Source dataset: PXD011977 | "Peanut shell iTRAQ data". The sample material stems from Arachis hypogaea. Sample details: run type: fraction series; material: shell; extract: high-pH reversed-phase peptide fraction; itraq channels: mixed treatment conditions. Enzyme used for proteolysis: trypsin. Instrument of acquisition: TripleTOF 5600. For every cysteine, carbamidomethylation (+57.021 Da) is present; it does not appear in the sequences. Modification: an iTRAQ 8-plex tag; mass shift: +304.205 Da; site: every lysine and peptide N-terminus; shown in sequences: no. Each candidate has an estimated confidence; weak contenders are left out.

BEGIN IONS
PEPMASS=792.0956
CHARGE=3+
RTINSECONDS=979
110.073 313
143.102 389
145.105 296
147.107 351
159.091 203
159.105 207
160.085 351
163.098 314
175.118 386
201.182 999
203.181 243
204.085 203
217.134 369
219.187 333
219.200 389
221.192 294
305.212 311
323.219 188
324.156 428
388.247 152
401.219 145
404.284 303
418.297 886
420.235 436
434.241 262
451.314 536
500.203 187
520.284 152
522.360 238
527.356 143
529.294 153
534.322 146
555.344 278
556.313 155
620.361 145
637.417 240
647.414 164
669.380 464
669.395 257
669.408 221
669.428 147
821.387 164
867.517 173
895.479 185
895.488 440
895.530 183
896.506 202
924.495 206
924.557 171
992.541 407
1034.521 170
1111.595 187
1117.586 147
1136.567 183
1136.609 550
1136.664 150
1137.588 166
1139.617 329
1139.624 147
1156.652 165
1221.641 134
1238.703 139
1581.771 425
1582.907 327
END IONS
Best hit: IHNPEPFVPDGTESVK (99%)
Elemental formula: C93[13C]14H168N26[15N]2O32; Monoisotopic mass: 2373.2790 Da; Bonds covered: 10 of 15; Precursor neutral mass: 2373.265 Da
Peak assignments:
  110.073 imm H
  305.212 whole tag
  324.156 PEP internal
  418.297 b1
  451.314 y1
  520.284 y7^2+
  527.356 a2
  637.417 y3
  669.395 b3
  867.517 y5
  895.488 b5
  992.541 b6
  1136.609 y8
  1139.617 b7
  1221.641 b8-NH3
  1238.703 b8